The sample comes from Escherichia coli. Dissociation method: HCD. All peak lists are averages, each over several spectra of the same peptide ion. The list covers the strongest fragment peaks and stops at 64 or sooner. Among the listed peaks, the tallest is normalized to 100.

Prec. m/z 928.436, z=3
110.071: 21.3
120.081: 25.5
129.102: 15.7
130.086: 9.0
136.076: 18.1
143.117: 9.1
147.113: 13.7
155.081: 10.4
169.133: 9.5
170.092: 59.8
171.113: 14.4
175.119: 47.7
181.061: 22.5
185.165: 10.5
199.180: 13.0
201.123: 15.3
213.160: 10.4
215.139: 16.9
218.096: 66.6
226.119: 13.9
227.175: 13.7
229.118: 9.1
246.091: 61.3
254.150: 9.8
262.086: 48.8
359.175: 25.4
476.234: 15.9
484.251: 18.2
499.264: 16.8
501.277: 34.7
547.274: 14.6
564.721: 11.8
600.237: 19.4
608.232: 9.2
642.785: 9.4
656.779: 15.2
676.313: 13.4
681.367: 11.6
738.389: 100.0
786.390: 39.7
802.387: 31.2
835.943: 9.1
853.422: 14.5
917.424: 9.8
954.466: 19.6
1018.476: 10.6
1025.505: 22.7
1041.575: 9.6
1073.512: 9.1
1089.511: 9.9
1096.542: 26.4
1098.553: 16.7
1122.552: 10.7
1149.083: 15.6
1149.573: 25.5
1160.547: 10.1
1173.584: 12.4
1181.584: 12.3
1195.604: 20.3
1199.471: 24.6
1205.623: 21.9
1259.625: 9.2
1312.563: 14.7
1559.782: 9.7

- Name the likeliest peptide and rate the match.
  1) NMITGAAQMDGAILVVAATDGPM[Oxidation]PQTR and a potassium ion in place of a proton (+37.956 Da), position not fixed by the fragments (prob. 0.95)

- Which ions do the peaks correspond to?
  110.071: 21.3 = n/a
120.081: 25.5 = n/a
129.102: 15.7 = n/a
130.086: 9.0 = n/a
136.076: 18.1 = n/a
143.117: 9.1 = n/a
147.113: 13.7 = n/a
155.081: 10.4 = n/a
169.133: 9.5 = n/a
170.092: 59.8 = n/a
171.113: 14.4 = n/a
175.119: 47.7 = y1
181.061: 22.5 = n/a
185.165: 10.5 = n/a
199.180: 13.0 = n/a
201.123: 15.3 = n/a
213.160: 10.4 = n/a
215.139: 16.9 = n/a
218.096: 66.6 = a2
226.119: 13.9 = n/a
227.175: 13.7 = n/a
229.118: 9.1 = n/a
246.091: 61.3 = b2
254.150: 9.8 = n/a
262.086: 48.8 = n/a
359.175: 25.4 = b3
476.234: 15.9 = n/a
484.251: 18.2 = y4-17
499.264: 16.8 = n/a
501.277: 34.7 = y4
547.274: 14.6 = n/a
564.721: 11.8 = n/a
600.237: 19.4 = n/a
608.232: 9.2 = n/a
642.785: 9.4 = n/a
656.779: 15.2 = n/a
676.313: 13.4 = n/a
681.367: 11.6 = y6-64
738.389: 100.0 = y7-64
786.390: 39.7 = n/a
802.387: 31.2 = y7
835.943: 9.1 = n/a
853.422: 14.5 = y8-64
917.424: 9.8 = y8
954.466: 19.6 = y9-64
1018.476: 10.6 = y9
1025.505: 22.7 = y10-64
1041.575: 9.6 = n/a
1073.512: 9.1 = n/a
1089.511: 9.9 = y10
1096.542: 26.4 = y11-64
1098.553: 16.7 = y21^2
1122.552: 10.7 = n/a
1149.083: 15.6 = n/a
1149.573: 25.5 = n/a
1160.547: 10.1 = y11
1173.584: 12.4 = n/a
1181.584: 12.3 = n/a
1195.604: 20.3 = y12-64
1199.471: 24.6 = b12
1205.623: 21.9 = n/a
1259.625: 9.2 = y12
1312.563: 14.7 = b13
1559.782: 9.7 = n/a

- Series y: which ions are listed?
  y1, y4, y7, y8, y9, y10, y11, y12 and y21.

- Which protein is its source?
  Elongation factor Tu 2 (tufB, P0CE48), residues 91 to 117; number of other genes with the same peptide: 1.

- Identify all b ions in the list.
  b2, b3, b12 and b13.

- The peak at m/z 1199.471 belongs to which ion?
  The peak at m/z 1199.471 is b12: the first 12 residues (NMITGAAQMDGA), charge 1+.